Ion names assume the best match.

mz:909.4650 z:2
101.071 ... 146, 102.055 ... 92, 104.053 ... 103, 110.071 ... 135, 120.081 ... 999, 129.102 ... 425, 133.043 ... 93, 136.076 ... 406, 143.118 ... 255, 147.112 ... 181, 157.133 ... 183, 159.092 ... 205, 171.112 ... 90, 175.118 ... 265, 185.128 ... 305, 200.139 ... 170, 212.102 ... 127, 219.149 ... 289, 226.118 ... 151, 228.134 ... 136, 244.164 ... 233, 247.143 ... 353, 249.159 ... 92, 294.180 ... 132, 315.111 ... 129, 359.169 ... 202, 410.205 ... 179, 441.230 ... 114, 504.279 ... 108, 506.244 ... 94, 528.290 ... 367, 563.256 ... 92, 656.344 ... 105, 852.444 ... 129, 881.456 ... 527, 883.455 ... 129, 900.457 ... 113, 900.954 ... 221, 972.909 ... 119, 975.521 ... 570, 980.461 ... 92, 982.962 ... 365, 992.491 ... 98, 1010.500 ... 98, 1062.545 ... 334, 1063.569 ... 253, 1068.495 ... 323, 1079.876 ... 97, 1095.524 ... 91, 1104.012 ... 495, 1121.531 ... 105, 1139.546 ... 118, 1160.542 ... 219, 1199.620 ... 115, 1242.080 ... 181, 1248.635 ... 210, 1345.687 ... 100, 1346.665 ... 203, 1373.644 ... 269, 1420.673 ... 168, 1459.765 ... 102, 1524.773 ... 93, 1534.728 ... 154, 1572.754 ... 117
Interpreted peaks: 102.055 (imm(E)) | 120.081 (imm(F)) | 129.102 (y1-H2O) | 147.112 (y1) | 212.102 (b2) | 294.180 (y2) | 359.169 (b3) | 528.290 (y8^2+) | 852.444 (y14^2+) | 900.457 (precursor-H2O^2+) | 900.954 (precursor-NH3^2+) | 1199.620 (y10) | 1346.665 (y11) | 1459.765 (y12) | 1524.773 (b13)
Peptide: NPFLFGSN(deam)RFETLFK (confidence 70%); or NPFLFGSNR(cit)FETLFK (confidence 5%)
The site of the modification is ambiguous.

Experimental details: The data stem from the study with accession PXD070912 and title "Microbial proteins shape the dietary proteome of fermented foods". The proteins underwent trypsin digestion. Run on Orbitrap Exploris 480, fragmented with HCD.